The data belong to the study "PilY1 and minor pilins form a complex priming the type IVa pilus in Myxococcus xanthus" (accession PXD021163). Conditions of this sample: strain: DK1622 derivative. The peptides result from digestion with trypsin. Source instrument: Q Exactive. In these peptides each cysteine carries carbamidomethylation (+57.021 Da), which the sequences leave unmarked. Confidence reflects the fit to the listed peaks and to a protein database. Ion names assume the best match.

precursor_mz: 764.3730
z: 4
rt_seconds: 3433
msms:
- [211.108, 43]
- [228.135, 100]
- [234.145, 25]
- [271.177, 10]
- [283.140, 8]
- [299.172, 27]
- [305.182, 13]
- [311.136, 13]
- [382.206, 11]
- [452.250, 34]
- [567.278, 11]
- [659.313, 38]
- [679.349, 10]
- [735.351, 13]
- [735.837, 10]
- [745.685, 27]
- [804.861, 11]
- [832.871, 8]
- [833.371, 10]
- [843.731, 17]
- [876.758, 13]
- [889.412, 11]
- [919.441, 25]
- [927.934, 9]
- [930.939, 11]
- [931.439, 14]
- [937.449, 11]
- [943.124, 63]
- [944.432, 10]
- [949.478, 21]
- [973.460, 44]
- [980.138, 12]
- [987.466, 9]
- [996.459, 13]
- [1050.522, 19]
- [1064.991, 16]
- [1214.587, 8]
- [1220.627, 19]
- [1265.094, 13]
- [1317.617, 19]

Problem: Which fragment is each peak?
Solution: 234.145 (y2) | 305.182 (y3) | 452.250 (y4) | 567.278 (y5) | 382.206 (y7 2+) | 949.478 (y8) | 1050.522 (y9) | 1220.627 (y11) | 679.349 (y12 2+) | 927.934 (y16 2+) | 996.459 (y17 2+) | 1064.991 (y18 2+) | 1265.094 (y22 2+) | 843.731 (y22 3+) | 876.758 (y23 3+) | 919.441 (y25 3+) | 943.124 (y26 3+) | 228.135 (b2) | 299.172 (b3) | 735.351 (y13-NH3 2+) | 987.466 (y17-H2O 2+) | 211.108 (b2-NH3) | 271.177 (a3)

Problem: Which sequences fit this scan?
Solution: VQAGAVTEAVHHHCAEHGLTWPVDFASK (almost certain, 99%)